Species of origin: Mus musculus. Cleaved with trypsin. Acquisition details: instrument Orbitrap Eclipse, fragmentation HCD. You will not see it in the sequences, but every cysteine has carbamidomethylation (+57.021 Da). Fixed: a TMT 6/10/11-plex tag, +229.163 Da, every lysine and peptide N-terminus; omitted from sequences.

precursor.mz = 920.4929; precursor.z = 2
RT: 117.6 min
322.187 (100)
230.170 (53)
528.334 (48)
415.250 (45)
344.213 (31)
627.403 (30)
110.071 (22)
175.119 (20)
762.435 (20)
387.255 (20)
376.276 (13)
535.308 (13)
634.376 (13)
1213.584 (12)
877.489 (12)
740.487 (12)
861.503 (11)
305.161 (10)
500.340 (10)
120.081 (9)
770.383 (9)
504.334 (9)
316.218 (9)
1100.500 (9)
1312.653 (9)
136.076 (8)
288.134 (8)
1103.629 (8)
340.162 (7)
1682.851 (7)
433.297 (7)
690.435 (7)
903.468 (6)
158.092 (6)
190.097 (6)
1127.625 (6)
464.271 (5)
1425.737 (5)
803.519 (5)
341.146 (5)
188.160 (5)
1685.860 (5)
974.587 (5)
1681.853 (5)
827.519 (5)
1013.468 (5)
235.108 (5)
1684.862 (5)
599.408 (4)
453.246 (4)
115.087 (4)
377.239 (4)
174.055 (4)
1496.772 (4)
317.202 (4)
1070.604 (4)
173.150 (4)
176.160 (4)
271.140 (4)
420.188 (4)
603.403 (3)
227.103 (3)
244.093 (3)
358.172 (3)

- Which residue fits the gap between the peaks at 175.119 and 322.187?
  Here the gap is 147.068, a match for phenylalanine (F) with its residue mass of 147.068.

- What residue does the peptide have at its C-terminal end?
  It is arginine (R).

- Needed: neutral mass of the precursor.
  It is 1838.971 Da, since (m/z − 1.00728) × 2 gives that value.

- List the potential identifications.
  {"NALVLSGGEGYIDFR": 0.99}

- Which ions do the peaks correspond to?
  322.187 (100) [y2]
230.170 (53) [cleaved tag]
528.334 (48) [b3]
415.250 (45) [b2]
344.213 (31) [b1]
627.403 (30) [b4]
110.071 (22) [?]
175.119 (20) [y1]
762.435 (20) [?]
387.255 (20) [a2]
376.276 (13) [?]
535.308 (13) [?]
634.376 (13) [?]
1213.584 (12) [y11]
877.489 (12) [?]
740.487 (12) [b5]
861.503 (11) [?]
305.161 (10) [y2-NH3]
500.340 (10) [a3]
120.081 (9) [imm. F]
770.383 (9) [y6]
504.334 (9) [?]
316.218 (9) [a1]
1100.500 (9) [y10]
1312.653 (9) [y12]
136.076 (8) [imm. Y]
288.134 (8) [?]
1103.629 (8) [?]
340.162 (7) [?]
1682.851 (7) [?]
433.297 (7) [?]
690.435 (7) [?]
903.468 (6) [?]
158.092 (6) [y1-NH3]
190.097 (6) [?]
1127.625 (6) [b10]
464.271 (5) [?]
1425.737 (5) [y13]
803.519 (5) [?]
341.146 (5) [?]
188.160 (5) [?]
1685.860 (5) [?]
974.587 (5) [?]
1681.853 (5) [?]
827.519 (5) [b6]
1013.468 (5) [y9]
235.108 (5) [?]
1684.862 (5) [?]
599.408 (4) [a4]
453.246 (4) [?]
115.087 (4) [?]
377.239 (4) [?]
174.055 (4) [?]
1496.772 (4) [y14]
317.202 (4) [?]
1070.604 (4) [b9]
173.150 (4) [?]
176.160 (4) [?]
271.140 (4) [?]
420.188 (4) [y3-NH3]
603.403 (3) [?]
227.103 (3) [?]
244.093 (3) [int. GGE]
358.172 (3) [?]

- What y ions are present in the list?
  y1, y2, y6, y9, y10, y11, y12, y13 and y14.

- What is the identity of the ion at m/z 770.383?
  The peak at m/z 770.383 is y6: the last 6 residues (GYIDFR), charge 1+.

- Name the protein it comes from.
  C-Jun-amino-terminal kinase-interacting protein 3 (Mapk8ip3, Q9ESN9), residues 1282 to 1296 (other genes whose proteins hold it: 1).